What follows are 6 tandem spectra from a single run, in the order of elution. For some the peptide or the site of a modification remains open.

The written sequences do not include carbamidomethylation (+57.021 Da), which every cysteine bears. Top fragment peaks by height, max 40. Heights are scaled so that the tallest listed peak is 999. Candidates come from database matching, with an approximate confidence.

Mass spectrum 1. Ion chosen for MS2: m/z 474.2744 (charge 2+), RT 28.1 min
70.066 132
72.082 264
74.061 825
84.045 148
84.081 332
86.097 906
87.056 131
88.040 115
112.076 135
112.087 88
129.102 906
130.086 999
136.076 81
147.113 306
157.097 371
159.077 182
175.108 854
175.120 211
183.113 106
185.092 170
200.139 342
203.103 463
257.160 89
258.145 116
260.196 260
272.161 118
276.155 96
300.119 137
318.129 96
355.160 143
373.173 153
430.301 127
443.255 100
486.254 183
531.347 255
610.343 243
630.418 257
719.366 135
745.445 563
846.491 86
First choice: TTDVTGIIK [0.99]
Molecular formula: C41H74N10O15; Backbone bonds with an ion: 7 of 8
Peak assignments:
y1: 147.113
y2: 260.196
y4: 430.301
y5: 531.347
y6: 630.418
y7: 745.445
y8: 846.491
b2: 203.103
b3: 318.129
y1-H2O: 129.102
y1-NH3: 130.086
b2-H2O: 185.092
b3-H2O: 300.119
a1: 74.061
a2: 175.108
int(TG): 159.077
int(VTG): 258.145
int(TGI): 272.161
int(DVTG): 373.173
immonium V: 72.082
immonium K-NH3: 84.081
immonium L/I: 86.097
immonium D: 88.040

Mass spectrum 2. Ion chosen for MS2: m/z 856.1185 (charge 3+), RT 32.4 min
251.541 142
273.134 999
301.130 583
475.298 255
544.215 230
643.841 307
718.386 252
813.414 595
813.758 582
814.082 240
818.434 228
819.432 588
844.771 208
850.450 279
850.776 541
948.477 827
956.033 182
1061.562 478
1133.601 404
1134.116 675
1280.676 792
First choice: NWNELIRPEKPQIETGADATRK [0.90]
Molecular formula: C111H180N34O36; Backbone bonds with an ion: 8 of 21
Peak assignments:
y4: 475.298
y7: 718.386
y8: 819.432
y9: 948.477
y10: 1061.562
y12++: 643.841
y20++: 1133.601
b2: 301.130
b4: 544.215
b10: 1280.676
a2: 273.134
prec-NH3+++: 850.450

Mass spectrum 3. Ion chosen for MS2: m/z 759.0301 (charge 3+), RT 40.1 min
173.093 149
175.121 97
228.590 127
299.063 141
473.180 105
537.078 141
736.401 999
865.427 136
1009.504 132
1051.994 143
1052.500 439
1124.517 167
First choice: ATTDSAYEALKDASDPYVTTR [0.90]
Molecular formula: C97H151N25O38; Backbone bonds with an ion: 5 of 20
Peak assignments:
y1: 175.121
y6: 736.401
y9: 1009.504
y10: 1124.517
y19++: 1051.994
b2: 173.093

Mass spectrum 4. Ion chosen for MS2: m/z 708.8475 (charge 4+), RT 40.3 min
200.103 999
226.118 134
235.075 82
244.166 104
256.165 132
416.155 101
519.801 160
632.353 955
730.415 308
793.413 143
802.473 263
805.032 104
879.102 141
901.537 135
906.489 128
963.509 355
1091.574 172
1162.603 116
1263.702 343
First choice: AQFSM(+15.99)VYDHYDPVPQHVADEVIKK [0.90]
Molecular formula: C128H190N32O39S; Backbone bonds with an ion: 6 of 23
Peak assignments:
y7: 802.473
y8: 901.537
y9++: 519.801
y11: 1263.702
y11++: 632.353
y13++: 730.415
b2: 200.103
int(PQ): 226.118
int(SM(+15.99)): 235.075
int(YDH): 416.155

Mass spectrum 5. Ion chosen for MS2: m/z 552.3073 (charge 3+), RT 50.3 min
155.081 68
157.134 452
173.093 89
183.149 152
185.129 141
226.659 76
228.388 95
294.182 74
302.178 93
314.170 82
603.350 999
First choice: ALEAELAGSPIPPVYK [0.60]; or anything else [0.40]
Peak assignments:
y5: 603.350
y5++: 302.178
b2: 185.129
b3: 314.170
a2: 157.134
int(PPV): 294.182

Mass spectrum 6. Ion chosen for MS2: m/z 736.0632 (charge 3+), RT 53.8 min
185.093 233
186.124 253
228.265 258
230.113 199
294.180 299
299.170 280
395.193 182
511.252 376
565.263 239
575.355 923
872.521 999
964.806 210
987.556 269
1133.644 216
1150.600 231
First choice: QTINALETGKYDPSLPLAFK [0.90]
Molecular formula: C101H160N24O31; Backbone bonds with an ion: 6 of 19
Peak assignments:
y2: 294.180
y5: 575.355
y8: 872.521
y9: 987.556
y10: 1150.600
b2: 230.113
b5-NH3: 511.252
int(PS): 185.093
int(GK): 186.124
int(INA): 299.170

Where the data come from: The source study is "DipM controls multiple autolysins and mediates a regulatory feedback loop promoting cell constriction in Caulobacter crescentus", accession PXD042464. The sample analysed here came from Caulobacter vibrioides. Experimental condition: strain: NA1000 derivative; material: cells; extract: anti-FLAG co-immunoprecipitation after formaldehyde crosslinking. enzyme=trypsin. These are HCD spectra acquired on Q Exactive Plus.